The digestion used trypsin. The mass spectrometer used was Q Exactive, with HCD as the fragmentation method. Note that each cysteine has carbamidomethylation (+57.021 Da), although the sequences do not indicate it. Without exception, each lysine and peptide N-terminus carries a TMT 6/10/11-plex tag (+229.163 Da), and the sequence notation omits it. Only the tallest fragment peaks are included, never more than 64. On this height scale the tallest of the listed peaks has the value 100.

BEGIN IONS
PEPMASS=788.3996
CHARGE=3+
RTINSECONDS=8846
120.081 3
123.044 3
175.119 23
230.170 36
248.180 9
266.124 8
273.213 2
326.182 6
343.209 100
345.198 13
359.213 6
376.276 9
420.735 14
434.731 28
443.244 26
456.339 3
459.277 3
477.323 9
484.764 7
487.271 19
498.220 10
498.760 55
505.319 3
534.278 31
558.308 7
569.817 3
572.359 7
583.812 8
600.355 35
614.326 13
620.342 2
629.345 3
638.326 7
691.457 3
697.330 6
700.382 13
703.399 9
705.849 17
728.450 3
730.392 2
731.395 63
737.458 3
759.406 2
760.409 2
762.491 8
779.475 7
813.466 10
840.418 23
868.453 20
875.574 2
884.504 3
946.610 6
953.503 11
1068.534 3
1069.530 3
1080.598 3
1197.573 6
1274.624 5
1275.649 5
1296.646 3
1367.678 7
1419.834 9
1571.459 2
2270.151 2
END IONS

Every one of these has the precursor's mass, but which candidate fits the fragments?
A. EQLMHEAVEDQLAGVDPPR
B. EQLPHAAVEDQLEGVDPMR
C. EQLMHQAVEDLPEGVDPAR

C.

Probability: 0.99
Identified fragments: 175.119 y1 | 343.209 y3 | 614.326 y6 | 840.418 y8 | 953.503 y9 | 1068.534 y10 | 1197.573 y11 | 1296.646 y12 | 1367.678 y13 | 359.213 b1 | 487.271 b2 | 600.355 b3 | 731.395 b4 | 868.453 b5 | 434.731 b5++ | 498.760 b6++ | 534.278 b7++ | 583.812 b8++ | 705.849 b10++ | 326.182 y3-NH3 | 697.330 b10-NH3++ | 459.277 a2 | 572.359 a3 | 703.399 a4 | 266.124 int(HQ) | 498.220 int(PEGVD) | 230.170 intact tag | 1069.530 y10 isotope